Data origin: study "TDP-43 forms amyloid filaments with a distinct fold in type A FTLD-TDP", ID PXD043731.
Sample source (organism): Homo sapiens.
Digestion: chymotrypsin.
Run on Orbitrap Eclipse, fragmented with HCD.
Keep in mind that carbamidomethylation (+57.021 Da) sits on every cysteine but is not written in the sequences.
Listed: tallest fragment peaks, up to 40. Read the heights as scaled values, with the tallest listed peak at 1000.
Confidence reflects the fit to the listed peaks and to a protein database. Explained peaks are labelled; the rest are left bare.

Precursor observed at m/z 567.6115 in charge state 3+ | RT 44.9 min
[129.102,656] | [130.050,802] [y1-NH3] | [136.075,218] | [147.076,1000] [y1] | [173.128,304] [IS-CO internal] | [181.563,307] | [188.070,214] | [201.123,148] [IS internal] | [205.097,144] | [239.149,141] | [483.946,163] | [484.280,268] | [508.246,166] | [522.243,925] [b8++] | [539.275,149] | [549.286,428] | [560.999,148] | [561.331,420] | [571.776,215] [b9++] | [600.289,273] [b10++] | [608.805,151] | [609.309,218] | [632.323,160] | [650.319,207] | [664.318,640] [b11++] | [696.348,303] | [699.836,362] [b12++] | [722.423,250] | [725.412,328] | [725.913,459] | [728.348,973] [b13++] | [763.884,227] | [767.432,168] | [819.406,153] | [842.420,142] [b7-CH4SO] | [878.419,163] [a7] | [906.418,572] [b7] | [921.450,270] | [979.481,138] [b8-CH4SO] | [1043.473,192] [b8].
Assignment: M(+15.99)RECISIHVGQAGVQ (prob. 99%)
Mods: oxidation on M1
Molecular formula: C69H117N23O23S2
Theoretical neutral mass: 1699.8134 Da
Precursor mass error: -0.4 ppm
Bonds covered: 8 of 14
Observed mass: 1699.813 Da
Peptide ends: one end was not made by the enzyme
Residues the ladder does not order: M1-I7